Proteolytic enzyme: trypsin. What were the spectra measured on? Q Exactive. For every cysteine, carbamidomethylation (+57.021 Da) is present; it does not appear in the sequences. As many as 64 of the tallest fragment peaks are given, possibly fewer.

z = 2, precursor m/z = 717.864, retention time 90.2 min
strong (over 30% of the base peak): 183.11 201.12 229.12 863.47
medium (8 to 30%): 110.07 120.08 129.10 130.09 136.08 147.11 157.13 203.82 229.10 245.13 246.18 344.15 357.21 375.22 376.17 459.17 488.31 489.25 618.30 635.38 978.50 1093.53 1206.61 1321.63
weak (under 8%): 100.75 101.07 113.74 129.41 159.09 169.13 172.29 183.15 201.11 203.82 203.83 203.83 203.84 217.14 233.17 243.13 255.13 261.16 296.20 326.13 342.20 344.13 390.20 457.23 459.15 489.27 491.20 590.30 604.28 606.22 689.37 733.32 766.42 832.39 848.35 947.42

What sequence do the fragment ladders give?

Since the precursor at m/z 717.864 has charge 2+, its neutral mass is 1433.713 Da.

With water plus a proton (19.018) as the starting point, the y ladder from the C-terminus reads:
y1 147.11: +128.09 = K
y2 246.18: +99.07 = V
y3 375.22: +129.04 = E
y4 488.31: +113.09 = L/I
y5 635.38: +147.07 = F
y6 766.42: +131.04 = M
y7 863.47: +97.05 = P
y8 978.50: +115.03 = D
y9 1093.53: +115.03 = D
y10 1206.61: +113.08 = L/I
y11 1321.63: +115.02 = D
Intact peptide (MH+) less the final y ion: 113.09 = L/I

Take a proton (1.007) as the start and read the b series from the N-terminus:
b2 229.12: +228.11 = a mass that would fit D + L/I, or E + V, or M + P
b3 342.20: +113.08 = L/I
b4 457.23: +115.03 = D
b 947.42: +490.19 = a gap, not read here

The peptide comes out as LDLDDPMFLEVK, calculated mass 1433.711 Da. The ladders do not distinguish L from I.

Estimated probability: 99%
Peak assignments: 120.08 [imm. F] | 129.10 [y1-H2O] | 130.09 [y1-NH3] | 147.11 [y1] | 201.11 [int. PM-CO] | 201.12 [a2] | 229.10 [int. PM] | 229.12 [b2] | 233.17 [int. FL-CO] | 243.13 [int. LE] | 246.18 [y2] | 261.16 [int. FL] | 342.20 [b3] | 344.13 [int. DPM] | 344.15 [int. DLD] | 357.21 [y3-H2O] | 375.22 [y3] | 376.17 [int. PMF] | 390.20 [int. FLE] | 457.23 [b4] | 459.15 [int. DDPM] | 459.17 [int. DLDD] | 488.31 [y4] | 489.25 [int. PMFL] | 489.27 [int. FLEV] | 491.20 [int. DPMF] | 618.30 [int. PMFLE] | 635.38 [y5] | 766.42 [y6] | 863.47 [y7] | 947.42 [b8] | 978.50 [y8] | 1093.53 [y9] | 1206.61 [y10] | 1321.63 [y11]